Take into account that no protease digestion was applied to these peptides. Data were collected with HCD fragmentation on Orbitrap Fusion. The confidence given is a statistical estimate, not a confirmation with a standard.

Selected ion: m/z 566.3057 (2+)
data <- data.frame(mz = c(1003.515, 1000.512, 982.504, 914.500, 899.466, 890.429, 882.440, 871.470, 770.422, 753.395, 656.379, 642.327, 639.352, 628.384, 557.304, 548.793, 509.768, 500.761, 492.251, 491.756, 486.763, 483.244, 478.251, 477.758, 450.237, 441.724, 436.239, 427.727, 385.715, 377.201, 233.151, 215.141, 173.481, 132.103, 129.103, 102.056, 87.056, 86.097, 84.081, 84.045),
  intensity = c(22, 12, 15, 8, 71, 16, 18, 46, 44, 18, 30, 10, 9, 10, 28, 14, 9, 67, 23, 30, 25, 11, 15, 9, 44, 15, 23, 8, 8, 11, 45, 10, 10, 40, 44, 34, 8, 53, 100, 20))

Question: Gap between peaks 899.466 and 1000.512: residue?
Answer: Subtraction gives 101.046, which matches the residue mass of threonine (T) (101.048).

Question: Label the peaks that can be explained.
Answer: 132.103 = y1 +L, 233.151 = y2 +T, 890.429 = y7, 1003.515 = y8 +L, 656.379 = b5, 770.422 = b6 +N, 385.715 = b6^2, 899.466 = b7 +E, 450.237 = b7^2, 1000.512 = b8 +T, 500.761 = b8^2, 215.141 = y2-18, 639.352 = b5-17, 753.395 = b6-17, 377.201 = b6-17^2, 882.440 = b7-17, 441.724 = b7-17^2, 982.504 = b8-18, 491.756 = b8-18^2, 492.251 = b8-17^2, 628.384 = a5, 871.470 = a7, 557.304 = p-18^2, 84.045 = Imm-E-18, 84.081 = Imm-K-17, 86.097 = Imm-L/I, 87.056 = Imm-N, 102.056 = Imm-E

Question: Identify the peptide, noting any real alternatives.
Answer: KLREENETL (firm)

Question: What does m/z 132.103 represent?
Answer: m/z 132.103, ion y1, the last residue (L), charge 1+.

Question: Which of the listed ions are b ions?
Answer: b5, b6, b7 and b8.